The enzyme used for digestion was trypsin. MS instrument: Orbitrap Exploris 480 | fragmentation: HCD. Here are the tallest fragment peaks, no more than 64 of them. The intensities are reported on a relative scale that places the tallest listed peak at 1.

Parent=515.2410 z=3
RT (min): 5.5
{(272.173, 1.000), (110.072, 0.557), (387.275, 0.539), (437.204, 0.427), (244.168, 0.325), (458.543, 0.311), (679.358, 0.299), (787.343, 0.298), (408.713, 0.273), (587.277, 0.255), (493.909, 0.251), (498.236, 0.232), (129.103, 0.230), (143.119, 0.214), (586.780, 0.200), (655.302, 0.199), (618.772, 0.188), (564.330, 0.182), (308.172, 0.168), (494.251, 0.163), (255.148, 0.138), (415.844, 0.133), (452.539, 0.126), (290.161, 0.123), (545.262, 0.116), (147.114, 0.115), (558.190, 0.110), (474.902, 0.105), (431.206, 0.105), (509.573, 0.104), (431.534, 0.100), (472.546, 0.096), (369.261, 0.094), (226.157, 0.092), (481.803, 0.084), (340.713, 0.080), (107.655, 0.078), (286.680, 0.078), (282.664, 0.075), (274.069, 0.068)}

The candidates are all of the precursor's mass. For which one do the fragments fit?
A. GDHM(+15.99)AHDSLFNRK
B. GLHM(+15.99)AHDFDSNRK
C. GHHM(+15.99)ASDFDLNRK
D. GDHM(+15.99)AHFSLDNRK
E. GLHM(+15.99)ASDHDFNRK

The peptide is GLHM(+15.99)ASDHDFNRK (E).

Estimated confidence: almost certain, 99%
Peak identities: 147.11 is y1+; 564.33 is y4+; 282.66 is y4++; 679.36 is y5+; 408.71 is y6++; 545.26 is y9++; 618.77 is y10++; 458.54 is y11+++; 308.17 is b3+; 129.10 is y1-H2O+; 586.78 is y10-CH4SO++; 290.16 is b3-H2O+; 437.20 is b4-H2O+; 143.12 is a2+; 493.91 is p-CH4SO+++; 509.57 is p-NH3+++; 110.07 is Imm-H; 587.28 is y10-CH4SO++ M+1